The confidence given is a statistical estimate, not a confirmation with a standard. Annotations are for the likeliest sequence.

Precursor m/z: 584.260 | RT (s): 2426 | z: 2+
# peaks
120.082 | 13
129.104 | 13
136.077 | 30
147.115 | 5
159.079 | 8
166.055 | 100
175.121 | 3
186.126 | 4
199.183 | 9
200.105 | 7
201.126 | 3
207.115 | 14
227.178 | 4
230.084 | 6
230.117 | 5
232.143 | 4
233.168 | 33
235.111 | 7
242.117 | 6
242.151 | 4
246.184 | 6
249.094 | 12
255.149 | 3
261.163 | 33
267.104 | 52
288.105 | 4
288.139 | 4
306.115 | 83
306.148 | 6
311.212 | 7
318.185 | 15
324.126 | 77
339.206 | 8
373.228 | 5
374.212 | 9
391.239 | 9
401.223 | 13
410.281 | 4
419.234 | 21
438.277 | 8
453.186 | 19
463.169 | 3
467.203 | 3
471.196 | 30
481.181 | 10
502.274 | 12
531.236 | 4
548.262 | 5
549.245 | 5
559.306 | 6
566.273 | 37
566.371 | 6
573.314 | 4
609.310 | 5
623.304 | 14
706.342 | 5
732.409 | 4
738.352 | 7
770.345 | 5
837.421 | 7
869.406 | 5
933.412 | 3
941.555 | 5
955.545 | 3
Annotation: 175.121 y1; 566.273 y4; 623.304 y5; 770.345 y6; 933.412 y7; 467.203 y7(2+); 235.111 b2; 549.245 y4-NH3; 559.306 y5-CH4SO; 706.342 y6-CH4SO; 869.406 y7-CH4SO; 207.115 a2; 120.082 imm(F); 136.077 imm(Y)
Peptide candidates: {"AYYM[Oxidation]GPM[Oxidation]FR": "confident"}
Modified residues: oxidation on M4 and oxidation on M7 | Molecular formula: C53H74N12O14S2 | Explained intensity: 17% | Backbone bonds with an ion: 5 of 8 | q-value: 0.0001 | Source protein: Histidine--tRNA ligase (hisS, A0ABS7V4L8) | Position in protein: 109-117 | Measured neutral mass: 1166.505 Da
Probable second peptide in the scan: AAGMVEYVDGR (2+, m/z 584.28): 200.105 b3; 232.143 y2; 609.310 y5; 738.352 y6; 837.421 y7

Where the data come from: The sample: material: bacterial cells; medium: meat simulation medium; time: exponential growth phase. Proteins were cut into peptides with trypsin. Spectra were acquired by HCD fragmentation; the instrument was Q Exactive HF-X.